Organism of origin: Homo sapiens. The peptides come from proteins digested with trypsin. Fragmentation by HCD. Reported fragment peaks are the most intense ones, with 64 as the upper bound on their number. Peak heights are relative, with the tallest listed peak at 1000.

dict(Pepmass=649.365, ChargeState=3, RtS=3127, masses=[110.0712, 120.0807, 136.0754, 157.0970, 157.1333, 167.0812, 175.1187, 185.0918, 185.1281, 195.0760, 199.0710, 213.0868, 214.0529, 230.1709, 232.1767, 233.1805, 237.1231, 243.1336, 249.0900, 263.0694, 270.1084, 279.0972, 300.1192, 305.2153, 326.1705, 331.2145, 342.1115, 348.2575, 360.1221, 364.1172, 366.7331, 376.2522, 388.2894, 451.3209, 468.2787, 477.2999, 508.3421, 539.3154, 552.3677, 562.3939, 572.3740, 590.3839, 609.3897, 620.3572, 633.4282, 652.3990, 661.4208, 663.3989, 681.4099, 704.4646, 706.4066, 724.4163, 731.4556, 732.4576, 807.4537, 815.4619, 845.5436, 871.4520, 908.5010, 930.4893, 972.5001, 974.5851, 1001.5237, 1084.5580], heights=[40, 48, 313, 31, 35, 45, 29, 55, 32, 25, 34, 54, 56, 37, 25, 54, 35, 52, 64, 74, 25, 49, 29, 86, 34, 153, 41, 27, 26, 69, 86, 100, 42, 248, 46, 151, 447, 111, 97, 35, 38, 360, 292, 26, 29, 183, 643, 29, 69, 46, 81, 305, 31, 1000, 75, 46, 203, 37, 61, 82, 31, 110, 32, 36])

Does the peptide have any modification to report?
Yes, it bears a TMTpro tag on the N-terminus, oxidation on M9 and a TMTpro tag on K13.

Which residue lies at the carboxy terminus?
Lysine, written K.

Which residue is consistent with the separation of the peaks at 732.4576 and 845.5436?
The gap is 113.0860, which matches leucine or isoleucine (L/I), residue mass 113.0841.

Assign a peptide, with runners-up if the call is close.
[TMTpro]-ATLAALETM[Oxidation]DTGK[TMTpro]
Match probability: 99%
Runners-up: none

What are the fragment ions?
* 732.46 = b5
* 661.42 = b4
* 508.34 = y2
* 590.38 = b3
* 724.42 = y4
* 609.39 = y3
* 451.32 = y1
* 845.54 = b6
* 477.30 = b2
* 974.59 = b7
* 376.25 = b1
* 305.22 = cleaved tag
* 706.41 = y4-H2O
* 807.45 = y5-CH4SO
* 263.07 = M[Oxidation]D internal
* 364.12 = TM[Oxidation]D internal
* 249.09 = TM[Oxidation] internal
* 908.50 = y6-CH4SO
* 243.13 = LE internal
* 704.46 = a5
* 572.37 = b3-H2O
* 871.45 = y5
* 562.39 = a3
* 157.13 = LA-CO internal
* 185.13 = LA internal
* 972.50 = y6
* 633.43 = a4
* 348.26 = a1

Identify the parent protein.
Retinaldehyde dehydrogenase 3 (ALDH1A3, P47895), residues 112 to 124.

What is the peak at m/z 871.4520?
The peak at m/z 871.4520 comes from y5, that is, the last 5 residues (MDTGK), charge 1+.